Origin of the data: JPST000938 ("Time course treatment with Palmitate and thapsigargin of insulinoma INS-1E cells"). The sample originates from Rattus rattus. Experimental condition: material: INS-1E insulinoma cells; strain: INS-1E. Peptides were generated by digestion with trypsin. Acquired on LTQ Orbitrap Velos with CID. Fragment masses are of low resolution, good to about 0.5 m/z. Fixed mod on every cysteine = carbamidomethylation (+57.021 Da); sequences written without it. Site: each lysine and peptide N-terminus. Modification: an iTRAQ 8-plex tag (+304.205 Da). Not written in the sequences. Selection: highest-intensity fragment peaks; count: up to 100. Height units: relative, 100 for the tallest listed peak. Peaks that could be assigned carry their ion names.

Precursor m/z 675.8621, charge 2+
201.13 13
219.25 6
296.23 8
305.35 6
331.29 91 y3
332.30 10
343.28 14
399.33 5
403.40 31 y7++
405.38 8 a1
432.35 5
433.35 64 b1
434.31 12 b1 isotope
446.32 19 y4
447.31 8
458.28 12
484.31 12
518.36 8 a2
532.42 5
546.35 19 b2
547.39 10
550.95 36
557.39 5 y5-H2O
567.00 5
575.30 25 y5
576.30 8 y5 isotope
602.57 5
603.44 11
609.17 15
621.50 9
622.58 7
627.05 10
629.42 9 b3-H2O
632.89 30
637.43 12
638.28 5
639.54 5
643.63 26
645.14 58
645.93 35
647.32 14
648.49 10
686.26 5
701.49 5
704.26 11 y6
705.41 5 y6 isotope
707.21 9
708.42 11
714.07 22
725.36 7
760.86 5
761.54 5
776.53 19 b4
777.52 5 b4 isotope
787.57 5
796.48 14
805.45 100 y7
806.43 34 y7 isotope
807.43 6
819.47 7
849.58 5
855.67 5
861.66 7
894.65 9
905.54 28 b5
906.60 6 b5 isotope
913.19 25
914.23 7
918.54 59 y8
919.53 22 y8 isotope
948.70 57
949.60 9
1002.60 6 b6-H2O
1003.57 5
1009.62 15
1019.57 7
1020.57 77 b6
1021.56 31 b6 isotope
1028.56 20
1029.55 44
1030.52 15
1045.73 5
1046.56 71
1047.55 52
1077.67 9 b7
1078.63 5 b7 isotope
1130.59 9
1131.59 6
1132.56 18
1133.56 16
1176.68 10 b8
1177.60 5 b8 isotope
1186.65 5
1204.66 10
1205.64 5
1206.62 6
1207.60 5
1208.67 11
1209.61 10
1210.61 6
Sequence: QLTEEDGVR, 99%
Mods: only the fixed ones
Calculated monoisotopic mass: 1349.7094 Da
Mass error: +0.2 ppm
Explained intensity: 43%
Bond coverage: 8 of 8
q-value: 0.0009
Measured neutral mass: 1349.710 Da
Order not shown by the fragments: none